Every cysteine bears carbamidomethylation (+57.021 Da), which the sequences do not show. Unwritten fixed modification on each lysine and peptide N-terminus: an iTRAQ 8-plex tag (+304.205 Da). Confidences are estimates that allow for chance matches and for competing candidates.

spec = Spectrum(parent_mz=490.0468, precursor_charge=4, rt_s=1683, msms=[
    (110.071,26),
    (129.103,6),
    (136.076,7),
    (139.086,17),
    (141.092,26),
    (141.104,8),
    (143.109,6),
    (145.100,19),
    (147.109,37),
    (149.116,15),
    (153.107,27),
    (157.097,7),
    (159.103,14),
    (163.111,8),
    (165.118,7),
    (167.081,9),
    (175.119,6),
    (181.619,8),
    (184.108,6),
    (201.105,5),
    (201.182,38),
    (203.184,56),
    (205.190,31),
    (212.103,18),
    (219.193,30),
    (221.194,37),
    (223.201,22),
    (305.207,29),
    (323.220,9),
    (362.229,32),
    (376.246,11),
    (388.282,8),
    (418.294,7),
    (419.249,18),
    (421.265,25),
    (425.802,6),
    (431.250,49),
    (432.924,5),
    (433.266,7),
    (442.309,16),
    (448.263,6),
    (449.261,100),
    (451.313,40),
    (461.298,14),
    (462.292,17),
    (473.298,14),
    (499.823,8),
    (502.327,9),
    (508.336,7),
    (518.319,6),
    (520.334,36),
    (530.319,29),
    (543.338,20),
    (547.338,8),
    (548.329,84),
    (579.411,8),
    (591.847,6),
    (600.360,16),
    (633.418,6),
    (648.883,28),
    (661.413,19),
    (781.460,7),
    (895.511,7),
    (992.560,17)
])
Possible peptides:
1. GSVLPNSDKK (prob. 99%)
Modifications: only the fixed ones; Formula: C65[13C]21H149N22[15N]3O25; Calculated mass: 1956.1772 Da; Precursor mass error: -9.7 ppm; Order not fixed by the main ion series: none
Peak identities: [(449.261, "b2"), (548.329, "b3"), (431.250, "b2-H2O"), (451.313, "y1"), (520.334, "a3"), (362.229, "b1"), (305.207, "intact tag"), (530.319, "b3-H2O"), (648.883, "y6^2+"), (421.265, "a2"), (543.338, "y4^2+"), (661.413, "b4"), (212.103, "int. PN"), (442.309, "y2^2+"), (600.360, "y5^2+"), (499.823, "y3^2+"), (184.108, "int. PN-CO"), (591.847, "y5-NH3^2+"), (633.418, "a4"), (432.924, "y6^3+")]

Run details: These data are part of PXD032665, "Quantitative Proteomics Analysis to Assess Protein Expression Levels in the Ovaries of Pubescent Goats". The sample material stems from Capra hircus. Sample details: strain: Anhui white goat; material: ovary; itraq mix: prepubertal and pubertal ovaries. Digest: trypsin. The instrument was Q Exactive HF.